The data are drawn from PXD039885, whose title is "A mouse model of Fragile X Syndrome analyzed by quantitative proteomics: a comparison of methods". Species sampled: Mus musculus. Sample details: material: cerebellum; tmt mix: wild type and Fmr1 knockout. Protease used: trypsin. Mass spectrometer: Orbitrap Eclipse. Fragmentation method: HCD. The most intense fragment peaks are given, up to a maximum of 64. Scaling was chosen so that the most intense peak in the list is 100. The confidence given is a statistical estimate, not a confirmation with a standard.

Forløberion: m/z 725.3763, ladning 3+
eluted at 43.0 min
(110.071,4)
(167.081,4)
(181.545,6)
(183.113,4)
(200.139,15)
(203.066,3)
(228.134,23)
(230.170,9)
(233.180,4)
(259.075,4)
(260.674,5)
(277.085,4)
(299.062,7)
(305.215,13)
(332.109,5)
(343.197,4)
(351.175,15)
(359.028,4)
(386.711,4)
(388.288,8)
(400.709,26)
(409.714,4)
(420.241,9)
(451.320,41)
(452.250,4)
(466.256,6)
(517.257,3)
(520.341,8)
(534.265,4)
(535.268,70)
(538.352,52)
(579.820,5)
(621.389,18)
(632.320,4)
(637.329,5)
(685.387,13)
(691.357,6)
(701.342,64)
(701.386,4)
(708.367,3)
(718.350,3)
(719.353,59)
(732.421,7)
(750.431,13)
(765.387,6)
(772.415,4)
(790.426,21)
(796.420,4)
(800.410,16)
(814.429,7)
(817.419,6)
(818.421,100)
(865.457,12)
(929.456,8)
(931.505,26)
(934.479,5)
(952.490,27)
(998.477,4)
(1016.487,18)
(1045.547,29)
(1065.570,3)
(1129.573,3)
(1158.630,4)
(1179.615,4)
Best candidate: [+304.2071]-DDPSVINISDEM[+15.9949]SK[+304.2071]
Estimated confidence: 0.99
Modified residues: a TMTpro tag on the N-terminus, oxidation on M12 and a TMTpro tag on K14 | Molecular formula: C79[13C]14H154N18[15N]4O34S | Monoisotopic mass: 2173.1070 Da | Mass error: +0.1 ppm | Bond coverage: 13 of 13 | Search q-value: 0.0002 | Protein match: Sodium-driven chloride bicarbonate exchanger (Slc4a10, Q5DTL9) | Location: 1077-1090 | Taxon: Mus musculus | Neutral mass: 2173.107 Da | Residues the ladder does not order: none
Assigned peaks: [(818.421, "b5"), (535.268, "b2"), (701.342, "b4-H2O"), (719.353, "b4"), (538.352, "y2"), (451.320, "y1"), (1045.547, "b7"), (952.490, "y6-CH4SO"), (931.505, "b6"), (228.134, "internal IN"), (790.426, "a5"), (1016.487, "y6"), (621.389, "y3-CH4SO"), (800.410, "b5-H2O"), (200.139, "internal IN-CO"), (750.431, "y4-CH4SO"), (685.387, "y3"), (305.215, "tag ion"), (865.457, "y5-CH4SO"), (420.241, "b1"), (929.456, "y5"), (520.341, "y2-H2O"), (814.429, "y4"), (691.357, "a4"), (332.109, "internal SDE"), (260.674, "y2-H2O 2+"), (259.075, "internal EM[+15.9949]-H2O"), (343.197, "y3 2+"), (998.477, "y6-H2O"), (632.320, "b3"), (277.085, "internal EM[+15.9949]"), (1158.630, "b8"), (796.420, "y4-H2O"), (1179.615, "y8-CH4SO"), (1129.573, "y7"), (203.066, "internal SD"), (517.257, "b2-H2O"), (1065.570, "y7-CH4SO")]